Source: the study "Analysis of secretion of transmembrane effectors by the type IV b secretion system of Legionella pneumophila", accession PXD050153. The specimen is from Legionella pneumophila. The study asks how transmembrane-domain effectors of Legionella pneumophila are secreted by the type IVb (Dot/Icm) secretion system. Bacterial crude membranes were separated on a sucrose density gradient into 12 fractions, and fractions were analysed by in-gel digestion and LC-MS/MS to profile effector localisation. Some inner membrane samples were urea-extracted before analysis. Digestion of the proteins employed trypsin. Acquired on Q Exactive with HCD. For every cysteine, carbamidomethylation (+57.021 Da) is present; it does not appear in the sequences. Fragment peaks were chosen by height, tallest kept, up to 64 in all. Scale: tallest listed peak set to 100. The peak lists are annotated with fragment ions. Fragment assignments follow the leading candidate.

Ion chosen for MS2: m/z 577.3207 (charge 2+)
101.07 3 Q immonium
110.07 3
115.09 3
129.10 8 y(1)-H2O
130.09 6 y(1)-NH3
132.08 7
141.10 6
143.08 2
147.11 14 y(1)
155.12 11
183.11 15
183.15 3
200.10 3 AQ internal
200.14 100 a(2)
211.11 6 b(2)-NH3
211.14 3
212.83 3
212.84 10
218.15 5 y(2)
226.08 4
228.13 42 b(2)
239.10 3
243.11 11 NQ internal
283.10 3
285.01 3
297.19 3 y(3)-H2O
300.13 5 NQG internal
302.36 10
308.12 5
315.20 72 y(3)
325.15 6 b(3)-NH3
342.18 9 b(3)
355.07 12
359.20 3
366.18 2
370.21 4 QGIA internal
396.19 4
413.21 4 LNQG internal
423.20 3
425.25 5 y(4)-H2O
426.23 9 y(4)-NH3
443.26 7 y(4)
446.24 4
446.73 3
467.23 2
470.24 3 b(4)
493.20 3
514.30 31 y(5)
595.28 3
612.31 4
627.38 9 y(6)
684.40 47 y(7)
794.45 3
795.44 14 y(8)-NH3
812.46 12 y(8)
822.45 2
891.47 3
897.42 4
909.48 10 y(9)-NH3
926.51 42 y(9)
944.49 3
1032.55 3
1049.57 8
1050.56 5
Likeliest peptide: NLNQGIAQPAK, confident
Mods: none | Molecular formula: C49H84N16O16 | Error: +1.5 ppm | Share of listed intensity explained: 75% | Neutral mass: 1152.627 Da | Peptide ends: one end was not made by the enzyme